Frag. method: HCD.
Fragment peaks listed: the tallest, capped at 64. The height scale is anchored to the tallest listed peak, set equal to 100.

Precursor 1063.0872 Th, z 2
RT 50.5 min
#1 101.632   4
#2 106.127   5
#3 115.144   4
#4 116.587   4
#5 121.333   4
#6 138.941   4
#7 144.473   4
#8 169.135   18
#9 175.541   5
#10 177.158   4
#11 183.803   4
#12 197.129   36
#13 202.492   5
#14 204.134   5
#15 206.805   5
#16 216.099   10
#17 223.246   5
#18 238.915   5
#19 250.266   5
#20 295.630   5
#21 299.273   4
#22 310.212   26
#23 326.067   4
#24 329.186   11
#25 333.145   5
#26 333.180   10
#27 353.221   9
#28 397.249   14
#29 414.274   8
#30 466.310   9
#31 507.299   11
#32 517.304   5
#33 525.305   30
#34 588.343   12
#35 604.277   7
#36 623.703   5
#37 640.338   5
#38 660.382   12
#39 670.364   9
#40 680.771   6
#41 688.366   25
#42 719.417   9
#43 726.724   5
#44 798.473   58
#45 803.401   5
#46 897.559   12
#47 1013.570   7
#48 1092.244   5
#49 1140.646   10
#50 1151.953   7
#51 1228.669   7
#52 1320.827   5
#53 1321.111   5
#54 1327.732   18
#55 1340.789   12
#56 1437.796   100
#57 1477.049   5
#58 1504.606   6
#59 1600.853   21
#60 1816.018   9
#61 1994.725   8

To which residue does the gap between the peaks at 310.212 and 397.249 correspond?
Subtraction gives 87.037, which matches the residue mass of serine (S) (87.032).

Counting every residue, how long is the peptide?
20 residues in total.

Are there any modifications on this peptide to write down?
No, there is none to report.

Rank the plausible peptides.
{"PVLSQYPSLQDVPLAALEGK": "99%"}

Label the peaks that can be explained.
1437.80 [y14], 798.47 [y8], 197.13 [b2], 525.31 [b5], 310.21 [b3], 688.37 [b6], 1600.85 [y15], 169.14 [a2], 397.25 [b4], 588.34 [y6], 507.30 [b5-H2O], 333.18 [y3], 216.10 [internal SQ], 353.22 [internal PLAA], 670.36 [b6-H2O], 204.13 [y2], 517.30 [y5]

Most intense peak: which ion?
m/z 1437.796 is assigned as y14, that is, the last 14 residues (PSLQDVPLAALEGK), charge 1+.

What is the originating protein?
Thyroglobulin (TG, P01266), residues 834 to 853.

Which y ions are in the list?
y2, y3, y5, y6, y8, y14 and y15.

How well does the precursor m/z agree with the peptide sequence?
The expected m/z is 1063.0806, making the error +6.2 ppm.